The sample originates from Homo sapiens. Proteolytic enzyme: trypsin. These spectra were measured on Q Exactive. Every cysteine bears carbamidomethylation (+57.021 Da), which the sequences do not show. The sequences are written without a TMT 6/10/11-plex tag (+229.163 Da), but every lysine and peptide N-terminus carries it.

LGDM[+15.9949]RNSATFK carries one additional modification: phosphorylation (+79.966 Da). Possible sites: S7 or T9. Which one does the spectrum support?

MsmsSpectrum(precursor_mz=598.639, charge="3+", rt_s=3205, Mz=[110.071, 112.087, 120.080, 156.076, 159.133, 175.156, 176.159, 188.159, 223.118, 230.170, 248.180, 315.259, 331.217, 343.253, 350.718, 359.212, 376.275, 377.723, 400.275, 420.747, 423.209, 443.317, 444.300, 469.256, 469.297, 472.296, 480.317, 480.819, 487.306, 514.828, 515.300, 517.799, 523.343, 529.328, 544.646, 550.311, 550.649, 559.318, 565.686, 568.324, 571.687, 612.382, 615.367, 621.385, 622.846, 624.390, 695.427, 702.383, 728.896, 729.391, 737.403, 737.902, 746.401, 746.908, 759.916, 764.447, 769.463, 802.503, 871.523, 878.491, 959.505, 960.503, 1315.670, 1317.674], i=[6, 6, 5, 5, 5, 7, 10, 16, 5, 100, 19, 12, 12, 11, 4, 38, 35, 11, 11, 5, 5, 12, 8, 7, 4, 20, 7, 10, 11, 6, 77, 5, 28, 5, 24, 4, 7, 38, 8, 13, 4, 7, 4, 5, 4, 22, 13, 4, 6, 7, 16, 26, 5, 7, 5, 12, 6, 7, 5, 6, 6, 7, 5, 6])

The fragment evidence, y3 at 624.390 and y4 at 695.427, agrees with S7 but not with T9. The site is S7, and the peptide is written LGDM[+15.9949]RNS[+79.9663]ATFK.

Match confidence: 99%
Ion assignments: {"Imm-R-17": 112.09, "Imm-F": 120.08, "intact tag": 230.17, "a1": 315.26, "b1": 343.25, "y1": 376.28, "b2": 400.28, "a3": 487.31, "b3": 515.30, "y7-98(2+)": 517.80, "y2": 523.34, "y3": 624.39, "y4": 695.43, "y5-98": 764.45, "y6-98": 878.49}